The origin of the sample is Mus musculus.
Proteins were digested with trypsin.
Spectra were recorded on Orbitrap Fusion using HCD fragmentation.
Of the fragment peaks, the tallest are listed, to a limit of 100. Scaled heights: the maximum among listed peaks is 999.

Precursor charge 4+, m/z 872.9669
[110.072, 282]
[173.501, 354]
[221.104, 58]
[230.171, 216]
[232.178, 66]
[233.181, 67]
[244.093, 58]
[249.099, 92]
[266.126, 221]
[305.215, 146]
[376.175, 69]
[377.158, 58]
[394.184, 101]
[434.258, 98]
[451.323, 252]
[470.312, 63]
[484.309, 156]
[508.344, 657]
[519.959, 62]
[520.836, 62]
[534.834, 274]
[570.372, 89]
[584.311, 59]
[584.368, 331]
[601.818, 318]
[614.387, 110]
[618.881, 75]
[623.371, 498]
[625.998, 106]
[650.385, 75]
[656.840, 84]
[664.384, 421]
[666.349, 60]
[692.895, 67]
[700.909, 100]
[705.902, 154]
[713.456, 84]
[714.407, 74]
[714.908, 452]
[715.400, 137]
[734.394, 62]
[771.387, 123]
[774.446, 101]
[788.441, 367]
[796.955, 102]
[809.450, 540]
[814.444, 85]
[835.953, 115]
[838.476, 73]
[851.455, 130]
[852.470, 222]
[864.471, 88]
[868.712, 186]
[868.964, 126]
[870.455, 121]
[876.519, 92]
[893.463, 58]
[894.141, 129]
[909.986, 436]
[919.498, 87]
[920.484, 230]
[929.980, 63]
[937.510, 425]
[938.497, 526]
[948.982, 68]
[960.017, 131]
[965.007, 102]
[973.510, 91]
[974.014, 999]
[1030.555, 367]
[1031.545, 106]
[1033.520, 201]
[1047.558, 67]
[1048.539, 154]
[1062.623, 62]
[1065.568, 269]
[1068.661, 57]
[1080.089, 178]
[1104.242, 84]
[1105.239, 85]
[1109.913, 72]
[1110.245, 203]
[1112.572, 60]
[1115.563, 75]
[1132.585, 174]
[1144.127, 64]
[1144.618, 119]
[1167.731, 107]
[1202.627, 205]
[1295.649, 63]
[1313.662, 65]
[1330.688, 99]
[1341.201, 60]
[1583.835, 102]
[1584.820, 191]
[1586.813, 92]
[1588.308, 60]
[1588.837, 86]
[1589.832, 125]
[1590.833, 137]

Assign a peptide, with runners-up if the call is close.
(+304.21)-K(+304.21)TETVC(+57.02)TFQDGALVQHQQWDGK(+304.21)
Assignment confidence: 0.99
Alternative assignments: n/a

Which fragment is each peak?
974.014 = b12 2+; 508.344 = y2; 809.450 = y4; 938.497 = b11 2+; 623.371 = y3; 714.908 = b7 2+; 909.986 = b10 2+; 937.510 = y5; 664.384 = b6 2+; 1030.555 = b13 2+; 788.441 = b8 2+; 584.368 = b5 2+; 601.818 = y7 2+; 110.072 = Imm-H; 534.834 = b4 2+; 1065.568 = y6; 451.323 = y1; 920.484 = y5-NH3; 852.470 = b9 2+; 266.126 = internal-QH; 1202.627 = y7; 868.712 = p-NH3 4+; 1080.089 = b14 2+; 484.309 = b3 2+; 705.902 = b7-H2O 2+; 1048.539 = y6-NH3; 305.215 = tag ion; 851.455 = b17 3+; 894.141 = b18 3+; 868.964 = p-NH3 4+ isotope; 835.953 = y12 2+; 1167.731 = b5; 965.007 = b12-H2O 2+; 394.184 = internal-QHQ; 1330.688 = y8; 919.498 = y5-H2O; 656.840 = y8-H2O 2+; 948.982 = y14-NH3 2+; 1047.558 = y6-H2O; 1313.662 = y8-NH3; 1144.127 = b15 2+; 929.980 = b11-NH3 2+; 244.093 = internal-QD; 893.463 = y13 2+; 1068.661 = b4
Looks chimeric with: (+304.21)-ESYSVYVYK(+304.21) (2+, m/z 873.48): 614.387 = y2; 713.456 = y3; 771.387 = b4; 870.455 = b5; 876.519 = y4; 1033.520 = b6; 1062.623 = y6; 1132.585 = b7; 1295.649 = b8